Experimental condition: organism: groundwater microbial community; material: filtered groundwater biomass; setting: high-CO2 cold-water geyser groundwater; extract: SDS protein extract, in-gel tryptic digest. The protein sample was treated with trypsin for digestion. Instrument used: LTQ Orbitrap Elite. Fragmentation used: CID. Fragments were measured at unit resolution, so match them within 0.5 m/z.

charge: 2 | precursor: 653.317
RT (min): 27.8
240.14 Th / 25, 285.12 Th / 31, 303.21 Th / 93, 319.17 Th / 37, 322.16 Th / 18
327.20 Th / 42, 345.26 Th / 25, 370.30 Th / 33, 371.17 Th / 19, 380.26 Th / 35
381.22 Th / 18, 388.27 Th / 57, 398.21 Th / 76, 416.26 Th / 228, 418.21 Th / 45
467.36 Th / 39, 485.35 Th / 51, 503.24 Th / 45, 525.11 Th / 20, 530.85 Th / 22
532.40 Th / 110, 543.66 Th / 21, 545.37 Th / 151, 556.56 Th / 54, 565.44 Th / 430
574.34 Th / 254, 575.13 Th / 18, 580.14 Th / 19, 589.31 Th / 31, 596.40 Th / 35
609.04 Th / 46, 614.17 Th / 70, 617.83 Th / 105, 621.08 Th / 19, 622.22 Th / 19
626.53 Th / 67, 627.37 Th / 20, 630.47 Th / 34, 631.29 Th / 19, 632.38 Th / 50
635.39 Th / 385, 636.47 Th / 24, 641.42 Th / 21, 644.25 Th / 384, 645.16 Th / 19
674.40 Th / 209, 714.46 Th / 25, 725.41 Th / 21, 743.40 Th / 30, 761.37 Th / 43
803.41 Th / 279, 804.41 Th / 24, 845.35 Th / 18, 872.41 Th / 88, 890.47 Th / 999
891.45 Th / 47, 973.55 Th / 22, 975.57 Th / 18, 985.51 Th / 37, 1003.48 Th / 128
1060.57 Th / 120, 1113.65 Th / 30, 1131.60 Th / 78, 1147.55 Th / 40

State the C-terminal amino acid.
Arginine, R.

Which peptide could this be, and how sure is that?
* ASSGLSEEEIQR [almost certain, 99%]

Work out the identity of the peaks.
303.21	b4 or y2
388.27	a5
416.26	b5 or y3
485.35	b6-H2O
503.24	b6
530.85	y9^2
545.37	y4
565.44	y10-H2O^2
574.34	y10^2
617.83	y11^2
632.38	b7
644.25	p-H2O^2
674.40	y5
743.40	b8-H2O
761.37	b8
803.41	y6
804.41	y6 13C
872.41	b9-H2O or y7-H2O
890.47	y7
891.45	y7 13C
1003.48	b10 or y8
1060.57	y9
1113.65	b11-H2O
1131.60	b11
1147.55	y10